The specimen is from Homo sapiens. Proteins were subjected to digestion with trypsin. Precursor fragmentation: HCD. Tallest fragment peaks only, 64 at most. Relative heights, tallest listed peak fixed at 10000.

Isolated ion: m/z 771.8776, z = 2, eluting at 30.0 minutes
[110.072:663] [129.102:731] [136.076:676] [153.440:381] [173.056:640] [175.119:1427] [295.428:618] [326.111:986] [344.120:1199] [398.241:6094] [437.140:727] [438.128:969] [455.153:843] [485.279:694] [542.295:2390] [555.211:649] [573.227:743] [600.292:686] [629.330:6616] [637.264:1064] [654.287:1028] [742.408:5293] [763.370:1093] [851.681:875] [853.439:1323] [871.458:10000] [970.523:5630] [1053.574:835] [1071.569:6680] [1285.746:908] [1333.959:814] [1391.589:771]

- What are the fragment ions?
  129.102 is y1-H2O, 173.056 is b2, 326.111 is b4-H2O, 344.120 is b4, 398.241 is y4, 455.153 is b5-NH3, 485.279 is y5, 542.295 is y6, 555.211 is b6-H2O, 573.227 is b6, 629.330 is y7, 654.287 is b7-H2O, 742.408 is y8, 763.370 is precursor-NH3^2+, 853.439 is y9-H2O, 871.458 is y9, 970.523 is y10, 1053.574 is y11-H2O, 1071.569 is y11

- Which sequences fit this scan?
  GDNGQTVEISGSPGPK
Estimated confidence: 0.99

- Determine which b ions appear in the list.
  b2, b4 and b6.

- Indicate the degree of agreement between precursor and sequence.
  By calculation the m/z is 771.8734, which means an error of +5.5 ppm.

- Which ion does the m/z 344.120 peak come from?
  For m/z 344.120, the assignment is b4: the first 4 residues (GDNG), charge 1+.